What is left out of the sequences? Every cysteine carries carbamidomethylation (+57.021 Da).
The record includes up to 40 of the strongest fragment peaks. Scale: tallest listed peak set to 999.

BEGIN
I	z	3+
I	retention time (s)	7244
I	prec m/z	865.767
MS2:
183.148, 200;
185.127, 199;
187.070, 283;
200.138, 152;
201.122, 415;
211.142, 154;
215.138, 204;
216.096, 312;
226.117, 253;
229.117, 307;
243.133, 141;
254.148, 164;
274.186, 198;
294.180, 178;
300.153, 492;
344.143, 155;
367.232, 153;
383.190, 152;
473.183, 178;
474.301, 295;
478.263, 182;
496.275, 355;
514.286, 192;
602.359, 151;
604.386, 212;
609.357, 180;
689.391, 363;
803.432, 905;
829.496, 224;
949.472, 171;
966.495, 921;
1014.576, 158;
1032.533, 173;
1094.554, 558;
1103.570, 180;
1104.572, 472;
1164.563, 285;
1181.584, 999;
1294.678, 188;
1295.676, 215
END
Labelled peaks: 185.127 [AL internal], 187.070 [b2], 201.122 [LS internal], 215.138 [IT internal], 216.096 [SQ internal], 243.133 [IE internal], 274.186 [y2], 300.153 [b3], 474.301 [y4], 496.275 [b5-H2O], 514.286 [b5], 602.359 [y5], 609.357 [b6-H2O], 689.391 [y6], 803.432 [y7], 949.472 [y8-NH3], 966.495 [y8], 1094.554 [y9], 1164.563 [y10-NH3], 1181.584 [y10], 1294.678 [y11], 1295.676 [y11+i]
Possible sequences: {"EGIITIESQDGSALSQYNSQSLVR": 0.99}
Modified residues: none
Elemental formula: C109H179N31O42
Bonds covered: 12 of 23
Taxon: Sparus aurata
Observed mass: 2594.279 Da
Order not shown by the fragments: E1-G2, I4-T5, I6-A13, S21-L22, V23-R24

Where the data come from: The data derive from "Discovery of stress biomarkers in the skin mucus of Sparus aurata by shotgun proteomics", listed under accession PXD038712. The sample was obtained from Sparus aurata. Conditions of this sample: material: skin mucus; treatment: hypoxia. Digest: trypsin. The instrument was Q Exactive.